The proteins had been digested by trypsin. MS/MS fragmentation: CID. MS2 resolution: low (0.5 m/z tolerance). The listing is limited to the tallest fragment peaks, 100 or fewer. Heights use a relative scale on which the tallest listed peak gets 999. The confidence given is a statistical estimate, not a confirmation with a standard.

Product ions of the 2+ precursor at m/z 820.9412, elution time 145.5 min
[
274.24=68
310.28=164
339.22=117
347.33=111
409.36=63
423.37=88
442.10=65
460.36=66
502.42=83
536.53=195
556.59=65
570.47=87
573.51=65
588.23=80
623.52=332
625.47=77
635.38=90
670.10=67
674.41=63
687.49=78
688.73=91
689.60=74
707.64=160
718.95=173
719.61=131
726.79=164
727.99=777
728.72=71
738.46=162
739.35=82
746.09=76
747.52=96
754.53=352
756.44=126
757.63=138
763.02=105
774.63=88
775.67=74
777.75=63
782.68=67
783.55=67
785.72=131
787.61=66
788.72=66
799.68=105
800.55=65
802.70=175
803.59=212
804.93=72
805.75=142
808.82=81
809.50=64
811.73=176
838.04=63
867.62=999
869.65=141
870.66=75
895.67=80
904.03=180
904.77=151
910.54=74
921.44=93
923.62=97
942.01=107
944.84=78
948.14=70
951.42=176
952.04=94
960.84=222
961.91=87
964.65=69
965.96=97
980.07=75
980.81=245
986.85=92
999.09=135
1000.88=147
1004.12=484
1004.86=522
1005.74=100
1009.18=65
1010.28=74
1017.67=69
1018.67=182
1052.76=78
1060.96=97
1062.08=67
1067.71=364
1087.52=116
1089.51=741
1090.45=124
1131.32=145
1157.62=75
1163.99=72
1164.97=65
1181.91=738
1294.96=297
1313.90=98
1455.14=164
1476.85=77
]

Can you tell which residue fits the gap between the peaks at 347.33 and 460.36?
The separation is 113.03, consistent with leucine or isoleucine (L/I) at residue mass 113.08.

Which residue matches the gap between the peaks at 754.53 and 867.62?
The gap comes to 113.09. The residue that fits is leucine or isoleucine (L/I), residue mass 113.08.

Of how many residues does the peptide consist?
A total of 14 residues.

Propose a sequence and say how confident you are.
SVC[Carbamidomethyl]INSILMSLLYK - 99%

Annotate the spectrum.
* 310.28 = y(2)
* 347.33 = b(3)
* 423.37 = y(3)
* 460.36 = b(4)
* 536.53 = y(4)
* 623.52 = y(5)
* 727.99 = y(12)^2
* 754.53 = y(6)
* 756.44 = b(7)-18
* 774.63 = b(7)
* 777.75 = y(13)^2
* 867.62 = y(7)
* 869.65 = b(8)-18
* 980.81 = y(8)
* 1018.67 = b(9)
* 1067.71 = y(9)
* 1181.91 = y(10)
* 1294.96 = y(11)
* 1313.90 = b(12)-18
* 1476.85 = b(13)-18

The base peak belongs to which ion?
The peak at m/z 867.62 is y(7): the last 7 residues (LMSLLYK), charge 1+.

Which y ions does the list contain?
y2, y3, y4, y5, y6, y7, y8, y9, y10, y11, y12 and y13.